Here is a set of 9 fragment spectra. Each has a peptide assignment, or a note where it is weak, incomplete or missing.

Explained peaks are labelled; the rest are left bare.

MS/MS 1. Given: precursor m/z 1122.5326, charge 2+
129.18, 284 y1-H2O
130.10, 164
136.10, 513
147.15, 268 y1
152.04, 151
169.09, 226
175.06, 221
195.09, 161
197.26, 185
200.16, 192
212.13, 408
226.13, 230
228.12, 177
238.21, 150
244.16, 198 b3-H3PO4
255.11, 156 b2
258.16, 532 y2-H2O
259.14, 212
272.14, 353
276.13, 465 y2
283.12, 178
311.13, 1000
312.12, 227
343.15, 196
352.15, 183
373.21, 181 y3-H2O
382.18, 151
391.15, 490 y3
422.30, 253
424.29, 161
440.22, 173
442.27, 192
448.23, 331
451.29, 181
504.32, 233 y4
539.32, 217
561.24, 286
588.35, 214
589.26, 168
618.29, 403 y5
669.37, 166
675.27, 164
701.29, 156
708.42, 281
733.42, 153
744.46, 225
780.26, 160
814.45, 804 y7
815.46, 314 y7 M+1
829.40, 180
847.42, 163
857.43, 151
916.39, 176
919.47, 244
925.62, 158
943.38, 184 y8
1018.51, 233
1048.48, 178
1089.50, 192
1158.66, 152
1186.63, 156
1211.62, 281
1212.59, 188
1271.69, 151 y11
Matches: {"S[+79.9663]SSAPNVHINTIEPVNIDEK": "about even, 50%", "SSS[+79.9663]APNVHINTIEPVNIDEK": "about even, 40%", "SS[+79.9663]SAPNVHINTIEPVNIDEK": "less likely, 5%"}

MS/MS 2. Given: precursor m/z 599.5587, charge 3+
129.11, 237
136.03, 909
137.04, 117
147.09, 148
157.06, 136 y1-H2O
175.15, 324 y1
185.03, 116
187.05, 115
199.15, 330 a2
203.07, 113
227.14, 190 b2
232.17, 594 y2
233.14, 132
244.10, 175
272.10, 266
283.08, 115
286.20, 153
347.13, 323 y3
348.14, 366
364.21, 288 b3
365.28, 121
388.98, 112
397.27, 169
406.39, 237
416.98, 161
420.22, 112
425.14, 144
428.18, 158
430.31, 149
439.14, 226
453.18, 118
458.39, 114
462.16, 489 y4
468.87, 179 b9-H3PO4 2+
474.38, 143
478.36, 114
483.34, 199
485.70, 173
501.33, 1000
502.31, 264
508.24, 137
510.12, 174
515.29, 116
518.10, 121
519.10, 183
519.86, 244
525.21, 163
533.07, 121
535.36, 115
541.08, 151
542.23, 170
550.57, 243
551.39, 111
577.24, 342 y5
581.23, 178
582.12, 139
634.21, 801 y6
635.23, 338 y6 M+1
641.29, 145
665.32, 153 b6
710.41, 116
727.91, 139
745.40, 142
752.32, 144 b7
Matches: {"LIHGEDSDS[+79.9663]EGDDDGR": "more likely than not, 70%", "LIHGEDS[+79.9663]DSEGDDDGR": "less likely, 30%"}
Protein's organism: Mus musculus

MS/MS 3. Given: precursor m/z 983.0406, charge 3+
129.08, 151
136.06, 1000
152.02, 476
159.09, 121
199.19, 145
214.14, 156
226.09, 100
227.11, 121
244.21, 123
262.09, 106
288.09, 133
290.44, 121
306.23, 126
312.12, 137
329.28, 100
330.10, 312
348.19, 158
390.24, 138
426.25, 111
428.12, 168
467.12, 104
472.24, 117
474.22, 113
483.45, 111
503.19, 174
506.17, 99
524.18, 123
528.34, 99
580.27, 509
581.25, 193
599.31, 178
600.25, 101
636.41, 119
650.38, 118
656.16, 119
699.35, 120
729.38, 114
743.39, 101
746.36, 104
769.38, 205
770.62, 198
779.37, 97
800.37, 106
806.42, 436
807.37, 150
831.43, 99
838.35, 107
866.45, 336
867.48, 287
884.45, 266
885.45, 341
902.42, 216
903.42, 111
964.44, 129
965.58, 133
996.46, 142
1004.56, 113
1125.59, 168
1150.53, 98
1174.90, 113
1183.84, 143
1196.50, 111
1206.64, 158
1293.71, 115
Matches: unassigned

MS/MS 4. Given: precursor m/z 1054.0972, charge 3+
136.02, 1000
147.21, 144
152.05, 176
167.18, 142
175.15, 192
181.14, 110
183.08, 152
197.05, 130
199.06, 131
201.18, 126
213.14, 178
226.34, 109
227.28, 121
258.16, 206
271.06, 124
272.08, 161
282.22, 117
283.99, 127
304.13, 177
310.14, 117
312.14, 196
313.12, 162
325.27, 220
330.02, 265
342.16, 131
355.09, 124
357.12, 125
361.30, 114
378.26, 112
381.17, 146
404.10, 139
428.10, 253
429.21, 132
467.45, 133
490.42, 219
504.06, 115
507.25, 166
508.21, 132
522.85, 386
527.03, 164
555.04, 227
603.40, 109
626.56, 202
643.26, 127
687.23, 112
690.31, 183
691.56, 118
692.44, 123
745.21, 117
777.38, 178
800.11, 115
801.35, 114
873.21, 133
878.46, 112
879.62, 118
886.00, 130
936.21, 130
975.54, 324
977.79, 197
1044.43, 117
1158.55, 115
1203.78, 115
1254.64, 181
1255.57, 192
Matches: no peptide assigned

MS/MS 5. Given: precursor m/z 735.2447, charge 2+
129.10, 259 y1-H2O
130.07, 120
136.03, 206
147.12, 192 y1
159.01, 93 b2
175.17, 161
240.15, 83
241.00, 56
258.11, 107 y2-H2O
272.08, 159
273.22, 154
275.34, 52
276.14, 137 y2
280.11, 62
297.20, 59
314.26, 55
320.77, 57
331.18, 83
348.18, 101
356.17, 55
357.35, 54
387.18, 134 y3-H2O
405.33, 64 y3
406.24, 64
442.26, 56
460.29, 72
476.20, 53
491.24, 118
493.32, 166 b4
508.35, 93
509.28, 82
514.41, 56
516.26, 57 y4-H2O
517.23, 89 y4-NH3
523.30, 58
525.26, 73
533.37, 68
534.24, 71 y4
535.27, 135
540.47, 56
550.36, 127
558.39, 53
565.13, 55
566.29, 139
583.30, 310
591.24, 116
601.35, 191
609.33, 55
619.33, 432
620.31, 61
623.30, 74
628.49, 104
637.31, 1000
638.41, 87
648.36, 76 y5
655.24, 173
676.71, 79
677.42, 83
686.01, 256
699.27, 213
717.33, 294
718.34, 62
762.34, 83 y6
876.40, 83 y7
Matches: {"TGS[+79.9663]S[+79.9663]TNNNEEEK": "about even, 45%", "TGSS[+79.9663]T[+79.9663]NNNEEEK": "less likely, 20%", "TGS[+79.9663]ST[+79.9663]NNNEEEK": "less likely, 15%", "T[+79.9663]GS[+79.9663]STNNNEEEK": "less likely, 5%"}
Protein's organism: Mus musculus

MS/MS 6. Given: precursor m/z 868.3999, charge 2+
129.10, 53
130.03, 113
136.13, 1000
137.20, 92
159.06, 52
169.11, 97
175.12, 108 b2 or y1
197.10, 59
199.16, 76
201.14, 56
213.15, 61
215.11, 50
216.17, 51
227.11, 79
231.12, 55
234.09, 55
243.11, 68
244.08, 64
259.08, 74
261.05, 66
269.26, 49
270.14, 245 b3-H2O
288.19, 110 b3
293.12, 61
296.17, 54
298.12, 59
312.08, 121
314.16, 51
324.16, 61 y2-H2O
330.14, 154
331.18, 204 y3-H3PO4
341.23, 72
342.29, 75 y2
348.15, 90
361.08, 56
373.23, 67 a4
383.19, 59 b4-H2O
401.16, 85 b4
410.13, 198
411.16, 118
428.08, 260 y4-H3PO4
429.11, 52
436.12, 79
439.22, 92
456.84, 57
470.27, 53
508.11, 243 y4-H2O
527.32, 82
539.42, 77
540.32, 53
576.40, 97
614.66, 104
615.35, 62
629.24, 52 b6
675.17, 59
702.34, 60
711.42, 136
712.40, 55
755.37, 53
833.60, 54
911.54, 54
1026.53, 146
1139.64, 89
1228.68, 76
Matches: {"SSLLLDT[+79.9663]VTSIPSS[+79.9663]R": "less likely, 35%", "SSLLLDTVT[+79.9663]SIPSS[+79.9663]R": "less likely, 20%", "SSLLLDTVTS[+79.9663]IPSS[+79.9663]R": "less likely, 20%", "SSLLLDT[+79.9663]VTSIPS[+79.9663]SR": "less likely, 5%"}
Protein's organism: Mus musculus

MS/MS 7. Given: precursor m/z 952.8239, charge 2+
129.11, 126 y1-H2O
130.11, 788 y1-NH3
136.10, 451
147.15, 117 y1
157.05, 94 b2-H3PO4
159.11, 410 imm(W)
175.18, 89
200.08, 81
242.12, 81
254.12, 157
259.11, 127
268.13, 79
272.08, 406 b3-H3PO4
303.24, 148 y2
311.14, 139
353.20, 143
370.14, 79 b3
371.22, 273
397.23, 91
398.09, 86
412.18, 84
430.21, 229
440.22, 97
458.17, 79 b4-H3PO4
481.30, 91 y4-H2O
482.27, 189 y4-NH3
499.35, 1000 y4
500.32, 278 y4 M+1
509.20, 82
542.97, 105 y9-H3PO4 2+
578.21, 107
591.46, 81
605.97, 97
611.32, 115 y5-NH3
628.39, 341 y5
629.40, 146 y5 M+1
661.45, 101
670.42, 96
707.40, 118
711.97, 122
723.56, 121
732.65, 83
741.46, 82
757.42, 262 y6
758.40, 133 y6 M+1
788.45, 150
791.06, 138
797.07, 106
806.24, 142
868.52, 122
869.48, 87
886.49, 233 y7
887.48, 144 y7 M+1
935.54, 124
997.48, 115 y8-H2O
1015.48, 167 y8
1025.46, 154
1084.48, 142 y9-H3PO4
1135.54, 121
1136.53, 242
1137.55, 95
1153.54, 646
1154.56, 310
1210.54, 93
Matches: {"SS[+79.9663]DWS[+79.9663]S[+79.9663]EEEEPVRK": "more likely than not, 65%", "S[+79.9663]SDWS[+79.9663]S[+79.9663]EEEEPVRK": "less likely, 35%"}
Protein's organism: Mus musculus

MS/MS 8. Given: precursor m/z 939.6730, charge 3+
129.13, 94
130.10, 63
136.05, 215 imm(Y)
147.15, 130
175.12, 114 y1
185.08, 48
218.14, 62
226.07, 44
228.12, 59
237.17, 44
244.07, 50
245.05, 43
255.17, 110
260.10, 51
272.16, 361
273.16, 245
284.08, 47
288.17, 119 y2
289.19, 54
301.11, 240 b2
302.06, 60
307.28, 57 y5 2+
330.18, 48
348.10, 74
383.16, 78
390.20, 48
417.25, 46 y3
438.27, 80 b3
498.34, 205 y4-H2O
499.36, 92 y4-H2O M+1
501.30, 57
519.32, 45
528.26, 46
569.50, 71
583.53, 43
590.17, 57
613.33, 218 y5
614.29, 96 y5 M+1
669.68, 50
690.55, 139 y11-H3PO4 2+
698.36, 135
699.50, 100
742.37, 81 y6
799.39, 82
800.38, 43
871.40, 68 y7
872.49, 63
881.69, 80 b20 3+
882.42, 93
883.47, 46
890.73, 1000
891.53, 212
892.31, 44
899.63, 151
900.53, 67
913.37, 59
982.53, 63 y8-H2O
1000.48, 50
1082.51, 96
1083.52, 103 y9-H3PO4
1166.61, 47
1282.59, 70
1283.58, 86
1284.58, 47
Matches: {"YHHVNS[+79.9663]YDEDDT[+79.9663]T[+79.9663]EEEPVEIR": "about even, 55%", "YHHVNS[+79.9663]Y[+79.9663]DEDDT[+79.9663]TEEEPVEIR": "less likely, 15%", "YHHVNS[+79.9663]Y[+79.9663]DEDDTT[+79.9663]EEEPVEIR": "less likely, 15%", "YHHVNSY[+79.9663]DEDDT[+79.9663]T[+79.9663]EEEPVEIR": "less likely, 10%"}
Protein's organism: Mus musculus

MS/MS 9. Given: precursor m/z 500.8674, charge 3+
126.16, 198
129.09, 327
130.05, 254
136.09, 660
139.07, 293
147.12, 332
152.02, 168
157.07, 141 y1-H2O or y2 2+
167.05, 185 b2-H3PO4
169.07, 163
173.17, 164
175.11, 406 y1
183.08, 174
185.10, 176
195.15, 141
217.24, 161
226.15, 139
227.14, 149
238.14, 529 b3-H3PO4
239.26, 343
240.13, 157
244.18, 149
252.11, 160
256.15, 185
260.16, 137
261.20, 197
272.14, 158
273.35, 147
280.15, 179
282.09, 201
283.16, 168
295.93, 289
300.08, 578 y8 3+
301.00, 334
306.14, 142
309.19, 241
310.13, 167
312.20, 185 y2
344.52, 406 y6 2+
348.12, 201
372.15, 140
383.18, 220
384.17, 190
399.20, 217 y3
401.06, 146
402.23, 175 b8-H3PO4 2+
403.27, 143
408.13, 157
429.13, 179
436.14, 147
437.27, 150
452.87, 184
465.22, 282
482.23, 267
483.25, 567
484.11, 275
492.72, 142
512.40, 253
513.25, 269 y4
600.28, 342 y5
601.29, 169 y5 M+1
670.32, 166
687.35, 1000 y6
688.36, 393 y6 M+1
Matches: {"S[+79.9663]PATS[+79.9663]PISSNSHR": "about even, 60%", "SPAT[+79.9663]S[+79.9663]PISSNSHR": "less likely, 20%", "S[+79.9663]PAT[+79.9663]SPISSNSHR": "less likely, 15%"}
Protein's organism: Mus musculus

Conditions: The biological source of the sample is Mus musculus. Acquisition instrument: Orbitrap Fusion Lumos. Expect fragment mass errors of up to 0.5 m/z.